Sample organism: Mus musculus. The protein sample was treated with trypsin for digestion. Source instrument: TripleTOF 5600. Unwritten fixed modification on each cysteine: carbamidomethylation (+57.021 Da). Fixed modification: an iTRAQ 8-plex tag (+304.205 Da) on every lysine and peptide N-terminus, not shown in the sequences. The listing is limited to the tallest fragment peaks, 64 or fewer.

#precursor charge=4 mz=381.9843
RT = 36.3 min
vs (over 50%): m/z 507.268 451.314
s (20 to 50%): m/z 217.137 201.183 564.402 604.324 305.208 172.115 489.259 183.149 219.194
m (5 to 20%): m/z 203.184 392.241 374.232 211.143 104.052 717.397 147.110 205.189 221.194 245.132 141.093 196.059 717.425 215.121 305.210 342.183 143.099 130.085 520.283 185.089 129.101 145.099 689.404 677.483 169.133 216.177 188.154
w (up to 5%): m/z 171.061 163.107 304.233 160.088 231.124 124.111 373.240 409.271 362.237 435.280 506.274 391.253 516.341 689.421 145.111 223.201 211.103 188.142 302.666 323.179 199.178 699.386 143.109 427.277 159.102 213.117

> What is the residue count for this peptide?
Peptide length = 8 residues.

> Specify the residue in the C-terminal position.
Lysine (K).

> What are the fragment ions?
- 104.052: M immonium
- 305.210: whole tag
- 342.183: int PIM
- 392.241: b1
- 451.314: y1
- 489.259: b2-H2O
- 507.268: b2
- 564.402: y2
- 604.324: b3
- 677.483: y3
- 689.404: a4
- 699.386: b4-H2O
- 717.397: b4

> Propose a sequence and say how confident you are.
SDPIMLLK (99%)